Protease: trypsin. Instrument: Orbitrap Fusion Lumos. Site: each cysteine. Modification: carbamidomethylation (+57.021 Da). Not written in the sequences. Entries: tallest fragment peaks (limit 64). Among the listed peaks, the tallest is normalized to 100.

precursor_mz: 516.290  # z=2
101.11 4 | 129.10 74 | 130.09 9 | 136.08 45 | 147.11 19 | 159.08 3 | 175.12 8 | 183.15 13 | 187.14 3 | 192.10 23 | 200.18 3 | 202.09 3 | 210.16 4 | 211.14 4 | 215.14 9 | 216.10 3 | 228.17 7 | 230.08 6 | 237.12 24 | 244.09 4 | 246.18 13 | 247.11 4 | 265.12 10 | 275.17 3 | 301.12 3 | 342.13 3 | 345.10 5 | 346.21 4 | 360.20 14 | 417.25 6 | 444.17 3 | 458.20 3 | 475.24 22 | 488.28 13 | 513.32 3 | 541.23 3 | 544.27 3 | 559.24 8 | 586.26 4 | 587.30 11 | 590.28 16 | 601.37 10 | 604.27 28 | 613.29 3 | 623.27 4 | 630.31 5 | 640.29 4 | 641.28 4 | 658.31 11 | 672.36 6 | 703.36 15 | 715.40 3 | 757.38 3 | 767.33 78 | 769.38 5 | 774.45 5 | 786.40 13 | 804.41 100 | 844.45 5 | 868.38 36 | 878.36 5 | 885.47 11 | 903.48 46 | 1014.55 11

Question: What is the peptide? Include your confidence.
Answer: KVTLDDNVK - 99%

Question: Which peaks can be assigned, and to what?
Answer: y(1) 147.11 | y(2) 246.18 | y(5) 590.28 | y(6) 703.36 | y(7) 804.41 | y(8) 903.48 | b(2) 228.17 | b(6) 672.36 | b(7) 786.40 | b(8) 885.47 | y(1)-18 129.10 | y(1)-17 130.09 | b(2)-18 210.16 | b(2)-17 211.14 | b(7)-17 769.38 | a(1) 101.11 | a(2) 200.18 | int. DDN 345.10 | int. DDNV 444.17
Likely interfering peptide: ADNELAAAQK (2+, m/z 515.76): y(2) 275.17 | b(3) 301.12 | y(3) 346.21 | y(4) 417.25 | y(5) 488.28 | y(6) 601.37 | y(8) 844.45